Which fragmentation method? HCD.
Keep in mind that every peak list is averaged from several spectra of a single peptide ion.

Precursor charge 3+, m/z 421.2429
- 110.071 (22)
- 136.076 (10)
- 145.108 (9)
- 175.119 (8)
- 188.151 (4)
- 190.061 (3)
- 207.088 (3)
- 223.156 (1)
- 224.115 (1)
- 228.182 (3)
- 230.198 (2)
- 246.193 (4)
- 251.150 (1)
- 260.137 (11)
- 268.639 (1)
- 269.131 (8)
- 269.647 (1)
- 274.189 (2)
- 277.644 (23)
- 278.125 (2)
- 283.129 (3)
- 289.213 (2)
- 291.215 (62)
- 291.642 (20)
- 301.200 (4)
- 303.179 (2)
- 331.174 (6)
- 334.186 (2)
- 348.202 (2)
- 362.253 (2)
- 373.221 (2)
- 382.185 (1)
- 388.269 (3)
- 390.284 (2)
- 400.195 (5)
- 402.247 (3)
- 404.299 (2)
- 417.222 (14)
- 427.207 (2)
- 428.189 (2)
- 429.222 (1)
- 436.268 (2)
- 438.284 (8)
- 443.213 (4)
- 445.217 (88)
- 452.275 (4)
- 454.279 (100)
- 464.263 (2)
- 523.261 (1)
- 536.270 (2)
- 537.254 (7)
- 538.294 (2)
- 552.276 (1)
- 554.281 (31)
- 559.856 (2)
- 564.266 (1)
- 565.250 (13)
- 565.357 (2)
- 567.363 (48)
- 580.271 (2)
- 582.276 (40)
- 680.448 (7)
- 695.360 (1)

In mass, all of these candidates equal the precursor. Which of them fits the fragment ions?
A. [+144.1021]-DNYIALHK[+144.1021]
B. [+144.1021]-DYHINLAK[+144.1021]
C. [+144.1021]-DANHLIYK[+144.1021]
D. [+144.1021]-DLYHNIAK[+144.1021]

Answer: C ([+144.1021]-DANHLIYK[+144.1021]). b and y ions matched: 3 for A, 3 for B, 10 for C and 5 for D.

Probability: 0.99
Fragment ions: 291.22 -> y1, 454.28 -> y2, 567.36 -> y3, 680.45 -> y4, 260.14 -> b1, 331.17 -> b2, 445.22 -> b3, 582.28 -> b4, 291.64 -> b4++, 695.36 -> b5, 274.19 -> y1-NH3, 436.27 -> y2-H2O, 427.21 -> b3-H2O, 428.19 -> b3-NH3, 564.27 -> b4-H2O, 565.25 -> b4-NH3, 283.13 -> b4-NH3++, 303.18 -> a2, 417.22 -> a3, 554.28 -> a4, 223.16 -> int HL-CO, 251.15 -> int HL, 110.07 -> H immonium, 136.08 -> Y immonium, 145.11 -> whole tag